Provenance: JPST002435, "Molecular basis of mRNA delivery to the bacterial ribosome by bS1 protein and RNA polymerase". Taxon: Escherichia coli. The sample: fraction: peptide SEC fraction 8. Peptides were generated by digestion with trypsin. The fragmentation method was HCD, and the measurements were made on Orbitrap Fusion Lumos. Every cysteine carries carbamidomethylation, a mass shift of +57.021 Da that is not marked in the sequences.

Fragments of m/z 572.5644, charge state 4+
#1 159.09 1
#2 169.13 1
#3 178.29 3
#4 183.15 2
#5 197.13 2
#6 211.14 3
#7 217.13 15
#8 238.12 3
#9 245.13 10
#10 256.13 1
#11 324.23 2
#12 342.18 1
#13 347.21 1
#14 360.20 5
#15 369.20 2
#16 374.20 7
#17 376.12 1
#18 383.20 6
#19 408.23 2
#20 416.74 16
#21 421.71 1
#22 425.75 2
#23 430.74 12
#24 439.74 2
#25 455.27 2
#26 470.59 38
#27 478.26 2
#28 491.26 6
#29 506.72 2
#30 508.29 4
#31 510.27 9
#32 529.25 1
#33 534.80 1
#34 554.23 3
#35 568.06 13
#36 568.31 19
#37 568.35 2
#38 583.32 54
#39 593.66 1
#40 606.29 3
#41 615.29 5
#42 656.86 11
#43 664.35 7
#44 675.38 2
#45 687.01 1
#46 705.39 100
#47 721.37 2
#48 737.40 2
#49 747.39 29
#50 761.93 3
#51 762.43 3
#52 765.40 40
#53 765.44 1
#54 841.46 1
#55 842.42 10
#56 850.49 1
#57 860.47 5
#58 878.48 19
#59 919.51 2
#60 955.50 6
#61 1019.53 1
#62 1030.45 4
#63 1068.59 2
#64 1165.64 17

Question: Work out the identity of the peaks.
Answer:
491.26: y4
606.29: y5
842.42: y7
421.71: y7(2+)
955.50: y8
478.26: y8(2+)
1068.59: y9
534.80: y9(2+)
1165.64: y10
583.32: y10(2+)
656.86: y11(2+)
705.39: y12(2+)
470.59: y12(3+)
761.93: y13(2+)
508.29: y13(3+)
347.21: b3
510.27: b4
664.35: b6
765.40: b7
383.20: b7(2+)
878.48: b8
439.74: b8(2+)
747.39: b7-18
374.20: b7-18(2+)
860.47: b8-18
430.74: b8-18(2+)
737.40: a7
850.49: a8
568.06: precursor-18(4+)
568.31: precursor-17(4+)
183.15: internal LP-28
211.14: internal LP
217.13: internal PF-28
238.12: internal PGT-18
245.13: internal PF
256.13: internal PGT
324.23: internal PLL
342.18: internal PFP
455.27: internal LPFP
568.35: internal PFPLL
675.38: internal PLLHVD
159.09: immonium W
762.43: y13(2+) iso1

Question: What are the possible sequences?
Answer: KAFYPGTLPFPLLHVDTGWK 99%

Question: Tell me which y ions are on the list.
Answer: y4, y5, y7, y8, y9, y10, y11, y12 and y13.

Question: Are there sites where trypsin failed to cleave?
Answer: 1; cleavage was missed after K1.

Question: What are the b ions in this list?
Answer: b3, b4, b6, b7 and b8.